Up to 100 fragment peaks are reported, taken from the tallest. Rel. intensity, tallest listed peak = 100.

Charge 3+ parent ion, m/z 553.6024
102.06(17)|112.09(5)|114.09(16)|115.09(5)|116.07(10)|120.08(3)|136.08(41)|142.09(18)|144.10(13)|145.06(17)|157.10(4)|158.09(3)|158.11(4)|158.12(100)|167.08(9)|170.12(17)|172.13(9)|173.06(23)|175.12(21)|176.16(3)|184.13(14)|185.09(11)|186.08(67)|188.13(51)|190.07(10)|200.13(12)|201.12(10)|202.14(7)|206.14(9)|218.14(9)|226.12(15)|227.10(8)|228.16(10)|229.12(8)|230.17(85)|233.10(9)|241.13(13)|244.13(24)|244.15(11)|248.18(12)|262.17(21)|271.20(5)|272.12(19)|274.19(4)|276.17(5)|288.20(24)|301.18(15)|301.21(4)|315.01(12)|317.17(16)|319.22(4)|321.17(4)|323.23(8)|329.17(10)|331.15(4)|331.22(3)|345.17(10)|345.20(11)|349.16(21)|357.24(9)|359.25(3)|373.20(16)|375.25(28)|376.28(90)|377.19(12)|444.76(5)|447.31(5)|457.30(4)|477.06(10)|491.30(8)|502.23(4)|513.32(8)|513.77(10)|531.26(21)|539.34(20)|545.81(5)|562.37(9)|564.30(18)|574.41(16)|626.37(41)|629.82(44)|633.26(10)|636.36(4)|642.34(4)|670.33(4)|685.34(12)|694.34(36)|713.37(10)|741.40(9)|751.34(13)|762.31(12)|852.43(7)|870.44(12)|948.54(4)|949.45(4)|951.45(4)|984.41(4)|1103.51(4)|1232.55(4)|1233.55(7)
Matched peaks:
- 376.28: y1
- 539.34: y2
- 626.37: y3
- 741.40: y4
- 870.44: y5
- 513.77: y6(2+)
- 564.30: y7(2+)
- 629.82: y8(2+)
- 694.34: y9(2+)
- 173.06: b2
- 272.12: b3
- 359.25: y1-NH3
- 852.43: y5-H2O
- 685.34: y9-H2O(2+)
- 145.06: a2
- 244.13: a3
- 502.23: internal TRED
- 102.06: imm. E
- 112.09: imm. R-NH3
- 136.08: imm. Y
- 230.17: cleaved tag
Peptide candidates:
#1 DGVEMTREDSYK[+229.1629]	0.99
PTMs: a TMT 6/10/11-plex tag on K12 | Error: +2.0 ppm | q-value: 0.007 | Protein's organism: Mus musculus

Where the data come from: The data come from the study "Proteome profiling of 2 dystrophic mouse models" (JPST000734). Species sampled: Mus musculus. Sample conditions: strain: C57BL/6 background; material: tibialis anterior muscle; health: mixed: healthy and Duchenne muscular dystrophy models; time: 16 weeks of age; multiplexed genotypes: wild type, mdx, mdx52 (3 mice each); fraction: IEF fraction 23. Digestion enzyme: trypsin. How were the spectra acquired? On Q Exactive, using HCD.